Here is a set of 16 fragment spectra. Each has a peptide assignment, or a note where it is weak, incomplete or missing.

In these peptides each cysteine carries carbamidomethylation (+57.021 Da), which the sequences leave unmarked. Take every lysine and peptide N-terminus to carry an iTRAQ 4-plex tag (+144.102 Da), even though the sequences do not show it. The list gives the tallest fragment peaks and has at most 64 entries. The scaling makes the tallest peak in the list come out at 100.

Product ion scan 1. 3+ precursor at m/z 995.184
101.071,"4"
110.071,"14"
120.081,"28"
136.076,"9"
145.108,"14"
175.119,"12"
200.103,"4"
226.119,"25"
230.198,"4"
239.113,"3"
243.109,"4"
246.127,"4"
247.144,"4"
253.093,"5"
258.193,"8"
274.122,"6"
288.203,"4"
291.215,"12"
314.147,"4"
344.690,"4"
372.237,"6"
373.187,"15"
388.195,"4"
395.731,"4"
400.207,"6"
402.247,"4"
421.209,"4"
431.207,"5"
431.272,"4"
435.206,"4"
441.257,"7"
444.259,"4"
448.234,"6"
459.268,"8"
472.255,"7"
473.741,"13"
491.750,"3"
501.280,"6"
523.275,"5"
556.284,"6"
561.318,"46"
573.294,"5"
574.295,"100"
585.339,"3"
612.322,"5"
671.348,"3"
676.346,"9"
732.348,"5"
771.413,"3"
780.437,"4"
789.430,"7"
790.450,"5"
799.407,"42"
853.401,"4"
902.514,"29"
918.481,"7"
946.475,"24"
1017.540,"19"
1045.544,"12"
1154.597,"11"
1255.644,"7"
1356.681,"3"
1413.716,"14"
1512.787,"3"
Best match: LNSDPQFVLAQNVGTTHDLLDICLR 0.99
Formula: C127[13C]3H211N36[15N]O41S; Explained intensity: 83%; Cleavages seen: 20 of 24; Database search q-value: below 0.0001; Protein match: Bleomycin hydrolase (Blmh, Q8R016)
Fragment ions:
Imm-Q	101.071
Imm-H	110.071
Imm-F	120.081
intact tag	145.108
y1	175.119
int(AQ)	200.103
int(PQ)	226.119
a1	230.198
int(TH)	239.113
int(QN)	243.109
int(IC-CO)	246.127
int(FV)	247.144
int(HD)	253.093
b1	258.193
int(IC)	274.122
y2	288.203
int(AQN)	314.147
b2	372.237
int(PQF)	373.187
y3-NH3	431.207
a3	431.272
b3-H2O	441.257
y3	448.234
b3	459.268
int(PQFV)	472.255
b4-H2O	556.284
y4	561.318
b4	574.295
int(PQFVL)	585.339
b5	671.348
y5	676.346
y6-H2O	771.413
y6	789.430
b6	799.407
y7	902.514
a7	918.481
b7	946.475
y8	1017.540
b8	1045.544
y9	1154.597
y10	1255.644
y12	1413.716
y13	1512.787

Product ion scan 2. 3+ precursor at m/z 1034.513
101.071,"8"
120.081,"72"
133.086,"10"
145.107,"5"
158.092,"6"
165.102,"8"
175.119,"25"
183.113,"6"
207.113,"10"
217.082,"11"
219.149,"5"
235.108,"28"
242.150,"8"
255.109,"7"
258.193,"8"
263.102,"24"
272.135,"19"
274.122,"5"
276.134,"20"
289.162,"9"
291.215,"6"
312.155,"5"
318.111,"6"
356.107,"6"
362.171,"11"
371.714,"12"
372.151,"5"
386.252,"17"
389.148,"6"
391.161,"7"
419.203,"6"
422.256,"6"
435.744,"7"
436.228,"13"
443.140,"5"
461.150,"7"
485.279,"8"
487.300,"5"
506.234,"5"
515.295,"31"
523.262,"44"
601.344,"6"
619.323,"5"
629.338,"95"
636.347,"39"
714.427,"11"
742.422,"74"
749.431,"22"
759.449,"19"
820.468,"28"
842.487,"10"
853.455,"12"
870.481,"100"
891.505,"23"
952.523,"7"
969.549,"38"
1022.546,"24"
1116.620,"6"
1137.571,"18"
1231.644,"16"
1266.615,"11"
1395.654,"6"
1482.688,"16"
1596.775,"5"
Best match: IQENLQVFDFQLSEEDMAAILSFNR 0.50 or IQENIQVFDFQLSEEDMAAILSFNR 0.50
Fragment ions for the leading candidate:
Imm-Q	101.071
Imm-F	120.081
y1-NH3	158.092
y1	175.119
int(SF-CO)	207.113
int(SE)	217.082
int(SF)	235.108
int(LQ)	242.150
b1	258.193
int(FD)	263.102
y2-NH3	272.135
int(MAA)	274.122
int(FQ)	276.134
y2	289.162
int(DMA)	318.111
int(VFD)	362.171
int(QEN)	372.151
b2	386.252
int(DMAA)	389.148
int(DFQ)	391.161
y3-NH3	419.203
y3	436.228
int(SEED)	461.150
a3	487.300
y4-NH3	506.234
b3	515.295
y4	523.262
a4	601.344
y5-NH3	619.323
b4	629.338
y5	636.347
a5	714.427
b5	742.422
y6	749.431
y7	820.468
a6	842.487
b6-NH3	853.455
b6	870.481
y8	891.505
b7-NH3	952.523
b7	969.549
y9	1022.546
b8	1116.620
y10	1137.571
b9	1231.644
y11	1266.615
y12	1395.654
y13	1482.688

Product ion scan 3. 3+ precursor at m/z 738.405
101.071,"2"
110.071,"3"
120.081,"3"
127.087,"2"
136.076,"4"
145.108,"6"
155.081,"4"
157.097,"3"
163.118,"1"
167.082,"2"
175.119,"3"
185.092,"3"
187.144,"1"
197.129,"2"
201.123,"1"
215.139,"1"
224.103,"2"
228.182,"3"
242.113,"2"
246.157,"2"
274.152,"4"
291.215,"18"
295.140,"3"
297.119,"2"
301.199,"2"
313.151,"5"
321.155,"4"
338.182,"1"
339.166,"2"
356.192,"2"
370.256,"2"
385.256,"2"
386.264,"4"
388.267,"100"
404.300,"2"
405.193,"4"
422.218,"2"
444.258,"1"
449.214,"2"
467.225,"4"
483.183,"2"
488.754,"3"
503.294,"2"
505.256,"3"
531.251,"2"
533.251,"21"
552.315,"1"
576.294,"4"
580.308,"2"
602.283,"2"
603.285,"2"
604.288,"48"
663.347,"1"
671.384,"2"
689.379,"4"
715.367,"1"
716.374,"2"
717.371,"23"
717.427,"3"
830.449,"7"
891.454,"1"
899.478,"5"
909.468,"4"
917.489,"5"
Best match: EMQAILSPGPSQLTLDPK 0.99
Formula: C92[13C]6H165N23[15N]2O30S; Explained intensity: 82%; Cleavages seen: 11 of 17; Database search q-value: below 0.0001; Protein match: E3 ubiquitin-protein ligase TRIM69 (Trim69, Q80X56)
Fragment ions:
Imm-Q	101.071
int(PG-CO)	127.087
intact tag	145.108
int(PG)	155.081
int(SP-CO)	157.097
int(SP-H2O)	167.082
int(SP)	185.092
int(LT-CO)	187.144
int(LT-H2O)	197.129
int(LS)	201.123
int(LT)	215.139
int(SPG-H2O)	224.103
int(SPG)	242.113
a1	246.157
b1	274.152
y1	291.215
int(PSQ-H2O)	295.140
int(PSQ)	313.151
int(SPGP)	339.166
y2-H2O	370.256
y2	388.267
b2	405.193
int(PGPSQ)	467.225
y3	503.294
a3	505.256
b3	533.251
a4	576.294
int(PGPSQL)	580.308
b4	604.288
a5	689.379
b5	717.371
y5	717.427
b6	830.449
b7-H2O	899.478
b7	917.489

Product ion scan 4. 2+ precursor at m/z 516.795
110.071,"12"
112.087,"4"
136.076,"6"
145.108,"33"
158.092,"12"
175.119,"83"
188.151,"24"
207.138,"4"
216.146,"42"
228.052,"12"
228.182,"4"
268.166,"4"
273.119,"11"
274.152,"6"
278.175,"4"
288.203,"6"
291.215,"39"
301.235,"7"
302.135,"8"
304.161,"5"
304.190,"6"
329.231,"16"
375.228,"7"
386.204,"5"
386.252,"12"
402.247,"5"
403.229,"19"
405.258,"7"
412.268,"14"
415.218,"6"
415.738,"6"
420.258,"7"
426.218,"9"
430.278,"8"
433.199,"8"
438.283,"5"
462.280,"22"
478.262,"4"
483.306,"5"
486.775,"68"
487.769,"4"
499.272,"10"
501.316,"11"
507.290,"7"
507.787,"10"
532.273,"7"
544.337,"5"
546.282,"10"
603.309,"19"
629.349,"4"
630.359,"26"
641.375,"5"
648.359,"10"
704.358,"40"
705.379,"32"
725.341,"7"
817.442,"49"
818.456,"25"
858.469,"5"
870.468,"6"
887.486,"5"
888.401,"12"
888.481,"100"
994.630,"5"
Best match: ALTAEIDR 0.99
Formula: C41[13C]3H77N12[15N]O15; Explained intensity: 47%; Cleavages seen: 6 of 7; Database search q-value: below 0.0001; Protein match: Arginine--tRNA ligase, cytoplasmic (Rars1, Q9D0I9)
Fragment ions:
Imm-R-NH3	112.087
intact tag	145.108
y1-NH3	158.092
y1	175.119
a1	188.151
b1	216.146
y2-NH3	273.119
a2	301.235
int(TAE)	302.135
b2	329.231
y3-NH3	386.204
y3	403.229
b3-H2O	412.268
int(LTAE)	415.218
b3	430.278
b4-H2O	483.306
b4	501.316
prec-H2O++	507.787
y4	532.273
y5	603.309
b5	630.359
y6	704.358
y7	817.442
b7	858.469

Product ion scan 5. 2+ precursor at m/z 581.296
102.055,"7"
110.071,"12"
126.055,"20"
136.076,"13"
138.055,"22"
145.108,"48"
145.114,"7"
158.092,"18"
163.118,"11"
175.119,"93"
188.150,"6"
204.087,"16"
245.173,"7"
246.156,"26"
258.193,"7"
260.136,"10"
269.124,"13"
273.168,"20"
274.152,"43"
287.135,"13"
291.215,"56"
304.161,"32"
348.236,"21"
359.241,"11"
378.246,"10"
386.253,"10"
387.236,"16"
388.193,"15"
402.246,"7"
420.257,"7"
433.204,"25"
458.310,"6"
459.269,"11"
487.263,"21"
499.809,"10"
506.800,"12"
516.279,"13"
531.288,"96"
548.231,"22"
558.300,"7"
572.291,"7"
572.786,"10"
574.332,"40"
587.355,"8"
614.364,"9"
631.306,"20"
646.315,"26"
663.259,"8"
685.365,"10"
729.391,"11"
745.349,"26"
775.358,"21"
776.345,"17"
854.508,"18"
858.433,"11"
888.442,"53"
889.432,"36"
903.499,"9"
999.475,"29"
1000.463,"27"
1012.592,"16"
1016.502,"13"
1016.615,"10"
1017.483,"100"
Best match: ELEDGGLER 0.99
Formula: C45[13C]3H80N13[15N]O19; Explained intensity: 44%; Cleavages seen: 7 of 8; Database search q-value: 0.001; Protein match: Epoxide hydrolase 1 (Ephx1, Q9D379)
Fragment ions:
Imm-E	102.055
intact tag	145.108
y1-NH3	158.092
y1	175.119
a1	246.156
b1	274.152
y2-NH3	287.135
y2	304.161
a2	359.241
b2	387.236
b3	516.279
y5	531.288
prec-H2O++	572.291
prec-NH3++	572.786
b4	631.306
y6	646.315
b6	745.349
y7	775.358
b7	858.433
y8	888.442

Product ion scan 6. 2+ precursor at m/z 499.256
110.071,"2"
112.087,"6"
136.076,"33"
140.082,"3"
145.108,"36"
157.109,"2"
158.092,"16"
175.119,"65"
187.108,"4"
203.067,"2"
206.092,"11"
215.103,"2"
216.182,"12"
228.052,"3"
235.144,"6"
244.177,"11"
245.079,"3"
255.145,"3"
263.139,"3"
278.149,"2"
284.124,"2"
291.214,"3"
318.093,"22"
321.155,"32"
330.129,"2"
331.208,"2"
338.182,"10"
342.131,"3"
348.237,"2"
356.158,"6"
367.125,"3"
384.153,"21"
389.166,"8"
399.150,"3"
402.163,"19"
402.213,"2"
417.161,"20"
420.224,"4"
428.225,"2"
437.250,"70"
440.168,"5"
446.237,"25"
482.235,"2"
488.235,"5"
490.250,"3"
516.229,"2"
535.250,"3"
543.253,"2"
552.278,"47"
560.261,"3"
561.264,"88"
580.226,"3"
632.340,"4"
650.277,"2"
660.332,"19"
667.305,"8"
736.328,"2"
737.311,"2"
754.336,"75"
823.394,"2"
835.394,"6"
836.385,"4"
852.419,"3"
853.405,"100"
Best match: VSDDVYR 0.99
Formula: C40[13C]3H68N11[15N]O15; Explained intensity: 74%; Cleavages seen: 6 of 6; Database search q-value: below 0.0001; Protein match: Carnitine O-acetyltransferase (Crat, P47934)
Fragment ions:
Imm-R-NH3	112.087
Imm-Y	136.076
intact tag	145.108
y1-H2O	157.109
y1-NH3	158.092
y1	175.119
int(DV-CO)	187.108
int(SD)	203.067
int(DV)	215.103
a1	216.182
int(VY-CO)	235.144
b1	244.177
int(VY)	263.139
int(SDD)	318.093
y2-NH3	321.155
int(DDV)	330.129
b2	331.208
y2	338.182
int(SDDV)	417.161
y3-NH3	420.224
b3-H2O	428.225
y3	437.250
b3	446.237
prec-H2O++	490.250
y4-NH3	535.250
b4-H2O	543.253
y4	552.278
b4	561.264
a5	632.340
y5-NH3	650.277
b5	660.332
y5	667.305
y6-H2O	736.328
y6-NH3	737.311
y6	754.336
b6	823.394

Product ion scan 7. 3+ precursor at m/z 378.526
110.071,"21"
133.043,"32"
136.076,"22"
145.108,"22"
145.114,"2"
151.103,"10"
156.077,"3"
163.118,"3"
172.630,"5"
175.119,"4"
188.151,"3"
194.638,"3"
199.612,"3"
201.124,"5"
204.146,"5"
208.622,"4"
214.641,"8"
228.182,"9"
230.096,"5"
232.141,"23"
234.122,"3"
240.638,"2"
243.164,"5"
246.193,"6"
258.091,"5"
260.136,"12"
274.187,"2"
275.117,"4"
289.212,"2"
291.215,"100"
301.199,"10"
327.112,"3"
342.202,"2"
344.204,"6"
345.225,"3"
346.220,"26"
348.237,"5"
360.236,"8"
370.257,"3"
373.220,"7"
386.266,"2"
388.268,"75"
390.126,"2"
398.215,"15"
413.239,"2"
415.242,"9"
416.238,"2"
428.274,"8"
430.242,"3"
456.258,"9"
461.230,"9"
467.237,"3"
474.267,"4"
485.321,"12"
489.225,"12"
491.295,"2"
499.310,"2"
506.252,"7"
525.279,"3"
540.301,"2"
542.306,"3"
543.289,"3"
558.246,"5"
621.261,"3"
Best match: SPCCPPK 0.99
Formula: C42[13C]6H80N12[15N]2O13S2; Explained intensity: 53%; Cleavages seen: 5 of 6; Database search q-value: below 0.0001; Protein match: Sperm mitochondrial-associated cysteine-rich protein (Smcp, P15265)
Fragment ions:
Imm-C(cam)	133.043
intact tag	145.108
y2++	194.638
a1	204.146
int(PC-CO)	230.096
b1	232.141
y3++	243.164
int(PC)	258.091
y1-NH3	274.187
y1	291.215
a2	301.199
y2-H2O	370.257
y2	388.268
a3	461.230
y3	485.321
b3	489.225

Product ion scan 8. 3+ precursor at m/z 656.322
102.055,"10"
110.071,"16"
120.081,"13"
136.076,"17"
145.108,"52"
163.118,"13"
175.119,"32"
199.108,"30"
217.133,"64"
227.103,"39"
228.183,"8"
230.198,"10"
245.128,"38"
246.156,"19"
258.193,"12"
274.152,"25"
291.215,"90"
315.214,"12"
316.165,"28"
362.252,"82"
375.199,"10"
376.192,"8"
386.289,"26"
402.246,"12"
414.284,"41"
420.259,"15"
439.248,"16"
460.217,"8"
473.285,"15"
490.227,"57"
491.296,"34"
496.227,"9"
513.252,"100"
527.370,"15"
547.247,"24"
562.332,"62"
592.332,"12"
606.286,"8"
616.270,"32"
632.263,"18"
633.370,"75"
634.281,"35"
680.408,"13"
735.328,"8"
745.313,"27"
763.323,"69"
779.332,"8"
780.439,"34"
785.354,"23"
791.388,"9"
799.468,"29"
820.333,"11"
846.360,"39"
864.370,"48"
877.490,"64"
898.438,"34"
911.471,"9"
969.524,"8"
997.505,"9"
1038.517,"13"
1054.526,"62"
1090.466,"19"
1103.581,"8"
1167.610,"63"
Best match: ETDGSETPEPFAAEAK 0.99
Formula: C79[13C]6H131N19[15N]2O32; Explained intensity: 63%; Cleavages seen: 14 of 15; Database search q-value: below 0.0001; Protein match: Staphylococcal nuclease domain-containing protein 1 (Snd1, Q78PY7)
Fragment ions:
Imm-E	102.055
Imm-F	120.081
intact tag	145.108
int(TP)	199.108
int(PF-CO)	217.133
int(PE)	227.103
int(PF)	245.128
a1	246.156
b1	274.152
y1	291.215
int(PFA)	316.165
y2	362.252
b2	375.199
y7++	439.248
y3-H2O	473.285
b3	490.227
y3	491.296
b4	547.247
y4	562.332
a5	606.286
b5-H2O	616.270
y5	633.370
b5	634.281
a6	735.328
b6-H2O	745.313
b6	763.323
y6	780.439
b7-H2O	846.360
b7	864.370
y7	877.490
b9	1090.466
y9	1103.581

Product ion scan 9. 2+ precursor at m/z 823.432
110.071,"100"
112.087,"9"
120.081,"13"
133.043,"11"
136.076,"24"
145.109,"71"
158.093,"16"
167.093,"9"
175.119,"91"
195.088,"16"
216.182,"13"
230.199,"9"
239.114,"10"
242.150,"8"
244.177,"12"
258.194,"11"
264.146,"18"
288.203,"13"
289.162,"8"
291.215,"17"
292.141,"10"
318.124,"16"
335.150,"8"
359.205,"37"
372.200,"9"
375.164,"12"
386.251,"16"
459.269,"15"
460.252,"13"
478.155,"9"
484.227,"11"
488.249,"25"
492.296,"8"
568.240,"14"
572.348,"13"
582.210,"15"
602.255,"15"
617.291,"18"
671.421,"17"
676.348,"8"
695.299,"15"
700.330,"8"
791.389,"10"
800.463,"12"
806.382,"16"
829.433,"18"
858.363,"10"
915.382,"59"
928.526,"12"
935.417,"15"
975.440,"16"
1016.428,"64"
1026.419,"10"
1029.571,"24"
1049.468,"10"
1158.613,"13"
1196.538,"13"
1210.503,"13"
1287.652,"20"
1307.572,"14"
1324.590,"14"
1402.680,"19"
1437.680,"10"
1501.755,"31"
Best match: VDEETQEVLGNLR 0.99
Formula: C66[13C]3H116N19[15N]O26; Explained intensity: 40%; Cleavages seen: 11 of 12; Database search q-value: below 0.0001; Protein match: 45 kDa calcium-binding protein (Sdf4, Q61112)
Fragment ions:
Imm-R-NH3	112.087
intact tag	145.109
y1-NH3	158.093
y1	175.119
a1	216.182
b1	244.177
y2	288.203
b2	359.205
y4	459.269
a3	460.252
b3	488.249
y5	572.348
b4	617.291
y6	671.421
b5-H2O	700.330
y7	800.463
y8	928.526
b7	975.440
y9	1029.571
y10	1158.613
y11	1287.652
y12	1402.680

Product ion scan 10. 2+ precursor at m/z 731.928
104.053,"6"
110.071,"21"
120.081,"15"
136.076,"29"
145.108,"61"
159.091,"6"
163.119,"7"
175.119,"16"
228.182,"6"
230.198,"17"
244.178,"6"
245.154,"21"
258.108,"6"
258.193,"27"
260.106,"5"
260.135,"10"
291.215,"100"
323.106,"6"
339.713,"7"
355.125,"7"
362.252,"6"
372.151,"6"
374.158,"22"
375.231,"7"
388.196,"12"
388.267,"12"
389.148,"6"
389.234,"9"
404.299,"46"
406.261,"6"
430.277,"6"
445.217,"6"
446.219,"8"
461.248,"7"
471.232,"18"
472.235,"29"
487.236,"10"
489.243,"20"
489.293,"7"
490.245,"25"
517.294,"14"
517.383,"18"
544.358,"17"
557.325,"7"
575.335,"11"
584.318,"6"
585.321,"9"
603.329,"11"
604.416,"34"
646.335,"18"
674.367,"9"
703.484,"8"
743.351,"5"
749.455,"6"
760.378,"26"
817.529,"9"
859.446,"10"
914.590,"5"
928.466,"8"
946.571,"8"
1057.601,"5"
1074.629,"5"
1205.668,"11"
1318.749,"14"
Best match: IMQENVSLIK 0.99
Formula: C59[13C]6H115N15[15N]2O18S; Explained intensity: 52%; Cleavages seen: 9 of 9; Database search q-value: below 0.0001; Protein match: Cilia- and flagella-associated protein 57 (Cfap57, Q9D180)
Fragment ions:
Imm-M	104.053
intact tag	145.108
a1	230.198
int(QE)	258.108
b1	258.193
int(MQ)	260.106
y1	291.215
int(QEN)	372.151
int(MQE)	389.148
b2	389.234
y2	404.299
a3	489.293
b3	517.294
y3	517.383
y4	604.416
b4	646.335
y5	703.484
b5-NH3	743.351
b5	760.378
y6	817.529
b6	859.446
b7-H2O	928.466
y7	946.571
y8-NH3	1057.601
y8	1074.629
y9	1205.668

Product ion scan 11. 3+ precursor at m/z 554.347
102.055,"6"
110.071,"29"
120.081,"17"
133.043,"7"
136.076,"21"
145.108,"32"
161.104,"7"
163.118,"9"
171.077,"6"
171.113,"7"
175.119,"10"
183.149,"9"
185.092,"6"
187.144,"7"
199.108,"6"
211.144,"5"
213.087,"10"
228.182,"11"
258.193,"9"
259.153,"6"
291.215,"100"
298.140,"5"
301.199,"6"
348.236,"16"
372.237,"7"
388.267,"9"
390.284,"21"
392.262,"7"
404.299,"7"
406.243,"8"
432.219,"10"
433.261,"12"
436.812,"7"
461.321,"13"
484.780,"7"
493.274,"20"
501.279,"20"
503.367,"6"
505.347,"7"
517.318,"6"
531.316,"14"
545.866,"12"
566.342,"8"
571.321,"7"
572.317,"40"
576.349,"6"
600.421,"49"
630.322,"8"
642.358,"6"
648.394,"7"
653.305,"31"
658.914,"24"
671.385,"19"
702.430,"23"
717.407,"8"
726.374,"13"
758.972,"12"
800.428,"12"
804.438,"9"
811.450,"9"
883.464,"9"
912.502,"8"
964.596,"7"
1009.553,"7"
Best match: ISPEAFKPLVK 0.99
Formula: C71[13C]9H133N16[15N]3O18; Explained intensity: 40%; Cleavages seen: 9 of 10; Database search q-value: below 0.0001; Protein match: Decorin (Dcn, P28654)
Fragment ions:
Imm-E	102.055
Imm-F	120.081
intact tag	145.108
b1	258.193
y1	291.215
int(PEA)	298.140
y2	390.284
y5++	436.812
y3	503.367
b7++	531.316
y7++	545.866
b4	571.321
y4	600.421
b5	642.358
y9++	658.914
y10++	702.430
int(PEAFK)	717.407

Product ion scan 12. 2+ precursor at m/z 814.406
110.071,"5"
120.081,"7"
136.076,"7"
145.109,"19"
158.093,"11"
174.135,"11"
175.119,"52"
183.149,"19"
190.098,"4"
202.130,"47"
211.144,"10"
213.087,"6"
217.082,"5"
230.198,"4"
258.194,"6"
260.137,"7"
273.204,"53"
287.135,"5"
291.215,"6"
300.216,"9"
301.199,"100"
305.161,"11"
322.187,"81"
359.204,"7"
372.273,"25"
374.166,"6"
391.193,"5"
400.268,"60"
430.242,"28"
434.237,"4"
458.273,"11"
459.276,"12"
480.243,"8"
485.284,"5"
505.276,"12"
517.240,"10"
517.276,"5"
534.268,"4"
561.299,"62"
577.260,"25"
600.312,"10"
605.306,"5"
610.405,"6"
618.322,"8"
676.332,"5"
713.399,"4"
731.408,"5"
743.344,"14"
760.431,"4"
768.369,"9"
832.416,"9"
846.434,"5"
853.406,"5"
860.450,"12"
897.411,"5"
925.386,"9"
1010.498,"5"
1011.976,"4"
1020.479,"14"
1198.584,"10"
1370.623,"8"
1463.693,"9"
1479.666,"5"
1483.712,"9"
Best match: LGDSTIEYAPDFR 0.99
Formula: C70[13C]3H110N17[15N]O24; Explained intensity: 34%; Cleavages seen: 10 of 12; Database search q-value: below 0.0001
Fragment ions:
Imm-F	120.081
Imm-Y	136.076
intact tag	145.109
y1-NH3	158.093
y1	175.119
a1	230.198
b1	258.194
y2-NH3	305.161
y2	322.187
b3	430.242
y4-NH3	517.240
b4	517.276
y4	534.268
b5-H2O	600.312
y5	605.306
b5	618.322
b6-H2O	713.399
b6	731.408
y6	768.369
b7	860.450
y7	897.411
y8	1010.498
y10	1198.584
y12	1370.623

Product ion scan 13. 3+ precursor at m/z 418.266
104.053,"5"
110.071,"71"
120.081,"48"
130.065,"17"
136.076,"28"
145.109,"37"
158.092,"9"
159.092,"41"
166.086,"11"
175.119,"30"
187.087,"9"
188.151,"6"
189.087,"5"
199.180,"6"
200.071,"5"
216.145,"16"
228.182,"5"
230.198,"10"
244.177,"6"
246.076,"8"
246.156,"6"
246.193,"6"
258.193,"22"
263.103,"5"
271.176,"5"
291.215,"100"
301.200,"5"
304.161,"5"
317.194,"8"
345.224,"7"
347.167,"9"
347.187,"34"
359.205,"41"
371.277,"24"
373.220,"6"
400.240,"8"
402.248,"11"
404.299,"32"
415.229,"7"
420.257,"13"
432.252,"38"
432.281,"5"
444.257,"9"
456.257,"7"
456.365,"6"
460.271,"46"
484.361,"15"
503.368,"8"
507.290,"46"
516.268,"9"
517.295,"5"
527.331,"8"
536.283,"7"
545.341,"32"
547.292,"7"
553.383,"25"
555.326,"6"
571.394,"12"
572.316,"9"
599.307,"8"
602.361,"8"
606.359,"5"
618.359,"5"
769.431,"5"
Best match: LLISHLSGIR 0.99
Formula: C54[13C]3H101N16[15N]O14; Explained intensity: 34%; Cleavages seen: 8 of 9; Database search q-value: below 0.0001; Protein match: Serine beta-lactamase-like protein LACTB, mitochondrial (Lactb, Q9EP89)
Fragment ions:
Imm-H	110.071
intact tag	145.109
y1-NH3	158.092
y1	175.119
a1	230.198
b1	258.193
y2-NH3	271.176
y3	345.224
b2	371.277
y4-NH3	415.229
y4	432.252
a3	456.365
b3	484.361
y5-H2O	527.331
y5	545.341
b4-H2O	553.383
b4	571.394
y7	769.431

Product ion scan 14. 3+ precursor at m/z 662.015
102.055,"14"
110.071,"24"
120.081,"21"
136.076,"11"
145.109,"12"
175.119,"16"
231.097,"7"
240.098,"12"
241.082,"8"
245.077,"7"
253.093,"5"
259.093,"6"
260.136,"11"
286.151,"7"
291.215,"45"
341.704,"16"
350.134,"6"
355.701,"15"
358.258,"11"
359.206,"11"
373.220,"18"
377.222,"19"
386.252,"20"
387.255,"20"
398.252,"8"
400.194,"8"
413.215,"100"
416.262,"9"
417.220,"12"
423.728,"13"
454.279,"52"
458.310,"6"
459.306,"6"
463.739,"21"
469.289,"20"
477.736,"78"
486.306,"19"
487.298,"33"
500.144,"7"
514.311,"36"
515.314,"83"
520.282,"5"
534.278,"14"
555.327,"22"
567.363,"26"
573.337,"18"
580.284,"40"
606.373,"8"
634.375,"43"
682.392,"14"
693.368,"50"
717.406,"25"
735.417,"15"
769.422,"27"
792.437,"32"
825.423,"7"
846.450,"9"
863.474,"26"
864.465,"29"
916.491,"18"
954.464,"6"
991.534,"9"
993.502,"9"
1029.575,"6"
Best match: LASAFTEEQAVLYNQR 0.99
Formula: C85[13C]3H138N23[15N]O28; Explained intensity: 37%; Cleavages seen: 12 of 15; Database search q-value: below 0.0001; Protein match: Signal recognition particle subunit SRP68 (Srp68, Q8BMA6)
Fragment ions:
Imm-E	102.055
Imm-F	120.081
Imm-Y	136.076
intact tag	145.109
y1	175.119
y2-NH3	286.151
b3-H2O	398.252
y3-NH3	400.194
b3	416.262
y3	417.220
y7-NH3++	423.728
a4	459.306
b4-H2O	469.289
b4	487.298
y4	580.284
a5	606.373
b5	634.375
y5	693.368
b6-H2O	717.406
b6	735.417
y6	792.437
b7-H2O	846.450
y7	863.474
b7	864.465
y8	991.534
b8	993.502

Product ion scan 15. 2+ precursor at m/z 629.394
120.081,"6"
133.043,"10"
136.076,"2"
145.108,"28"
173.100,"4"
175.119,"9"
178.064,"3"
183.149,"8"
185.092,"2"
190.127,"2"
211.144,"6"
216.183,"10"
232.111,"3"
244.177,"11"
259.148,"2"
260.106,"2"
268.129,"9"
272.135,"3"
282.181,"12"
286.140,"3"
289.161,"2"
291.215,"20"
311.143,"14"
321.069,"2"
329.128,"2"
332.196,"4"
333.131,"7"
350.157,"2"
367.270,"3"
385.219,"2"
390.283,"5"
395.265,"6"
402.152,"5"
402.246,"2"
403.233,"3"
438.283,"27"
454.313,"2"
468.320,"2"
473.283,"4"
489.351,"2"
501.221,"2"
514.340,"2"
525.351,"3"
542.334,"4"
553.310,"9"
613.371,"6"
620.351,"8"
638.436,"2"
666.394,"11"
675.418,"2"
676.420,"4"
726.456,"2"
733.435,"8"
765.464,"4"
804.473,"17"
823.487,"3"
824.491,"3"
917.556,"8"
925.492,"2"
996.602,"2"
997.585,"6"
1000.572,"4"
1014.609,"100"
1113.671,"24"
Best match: VPLALFALNR 0.99
Formula: C57[13C]3H100N15[15N]O13; Explained intensity: 57%; Cleavages seen: 9 of 9; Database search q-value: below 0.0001; Protein match: Xaa-Pro dipeptidase (Pepd, Q11136)
Fragment ions:
Imm-F	120.081
intact tag	145.108
y1	175.119
int(PL-CO)	183.149
int(PL)	211.144
a1	216.183
b1	244.177
y2-NH3	272.135
int(PLA)	282.181
y2	289.161
int(ALF)	332.196
y3-NH3	385.219
int(PLAL)	395.265
y3	402.246
int(ALFA)	403.233
b3	454.313
y4	473.283
b4	525.351
int(PLALF)	542.334
int(PLALFA)	613.371
y5	620.351
b5	638.436
y6	733.435
y7	804.473
y8	917.556
y9-NH3	997.585
y9	1014.609

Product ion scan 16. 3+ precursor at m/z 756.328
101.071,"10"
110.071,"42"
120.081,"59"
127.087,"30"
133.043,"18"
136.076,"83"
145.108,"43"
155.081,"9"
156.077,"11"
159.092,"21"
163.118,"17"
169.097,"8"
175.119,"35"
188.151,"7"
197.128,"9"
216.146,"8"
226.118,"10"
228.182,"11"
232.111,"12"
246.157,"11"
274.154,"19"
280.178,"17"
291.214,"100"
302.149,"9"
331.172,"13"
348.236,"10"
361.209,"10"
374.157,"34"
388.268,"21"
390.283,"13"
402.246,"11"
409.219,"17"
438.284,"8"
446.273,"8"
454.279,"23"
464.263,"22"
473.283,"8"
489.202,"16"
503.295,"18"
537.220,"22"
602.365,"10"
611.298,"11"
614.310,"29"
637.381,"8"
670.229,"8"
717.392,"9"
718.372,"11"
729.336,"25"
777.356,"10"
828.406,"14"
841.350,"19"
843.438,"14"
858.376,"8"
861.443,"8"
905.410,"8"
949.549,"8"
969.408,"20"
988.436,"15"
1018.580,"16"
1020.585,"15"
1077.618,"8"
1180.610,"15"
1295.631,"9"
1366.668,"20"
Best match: FTAM(ox)DDQYFCVDCYK 0.99
Formula: C94[13C]6H143N21[15N]2O31S3; Explained intensity: 44%; Cleavages seen: 10 of 14; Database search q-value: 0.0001; Protein match: Four and a half LIM domains 4 (Fhl4, Q8CDC8)
Fragment ions:
Imm-Q	101.071
Imm-F	120.081
Imm-C(cam)	133.043
Imm-Y	136.076
intact tag	145.108
y1	291.214
y2	454.279
b3	464.263
b4	611.298
y3	614.310
y4	729.336
b6-CH4SO	777.356
y5	828.406
b6	841.350
b7-CH4SO	905.410
b7	969.408
y6	988.436

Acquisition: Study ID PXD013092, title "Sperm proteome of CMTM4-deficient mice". Taxon: Mus musculus. Conditions of this sample: material: sperm; itraq mix: Cmtm4 knockout and wild type. Digestion protease: trypsin. The instrument in this experiment was Q Exactive.